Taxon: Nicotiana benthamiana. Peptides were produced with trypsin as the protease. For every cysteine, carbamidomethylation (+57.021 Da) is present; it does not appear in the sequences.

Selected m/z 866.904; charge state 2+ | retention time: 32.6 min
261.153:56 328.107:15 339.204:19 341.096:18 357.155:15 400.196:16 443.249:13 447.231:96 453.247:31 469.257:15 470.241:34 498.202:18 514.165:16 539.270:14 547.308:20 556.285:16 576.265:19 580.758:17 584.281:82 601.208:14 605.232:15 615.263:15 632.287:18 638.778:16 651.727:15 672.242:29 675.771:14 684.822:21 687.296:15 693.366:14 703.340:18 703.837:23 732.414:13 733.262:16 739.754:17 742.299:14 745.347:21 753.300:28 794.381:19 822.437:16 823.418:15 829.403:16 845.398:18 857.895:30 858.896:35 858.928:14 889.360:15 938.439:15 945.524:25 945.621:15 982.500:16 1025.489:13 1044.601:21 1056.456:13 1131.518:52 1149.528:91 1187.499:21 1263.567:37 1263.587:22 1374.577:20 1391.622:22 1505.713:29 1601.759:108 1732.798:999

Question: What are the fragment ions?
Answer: precursor 1732.798, y13 1601.759, y3 447.231, y9 1149.528, b5 584.281, y2 261.153, y9-H2O 1131.518, y10 1263.567, b4 470.241, internal PLQN 453.247, precursor-H2O^2 857.895, y11 1391.622, b10 1187.499, y11-NH3 1374.577, internal PLQ 339.204, y10^2 632.287, a5 556.285, internal VWN 400.196, y11-H2O^2 687.296, y5 693.366

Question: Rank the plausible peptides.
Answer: MPLQNPDDEFVWNK (almost certain)

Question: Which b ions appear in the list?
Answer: b4, b5 and b10.

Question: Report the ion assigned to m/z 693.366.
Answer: At m/z 693.366: y5, corresponding to the last 5 residues (FVWNK), charge 1+.

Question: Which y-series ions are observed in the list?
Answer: y2, y3, y5, y9, y10, y11 and y13.

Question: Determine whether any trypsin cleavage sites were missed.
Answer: There are none.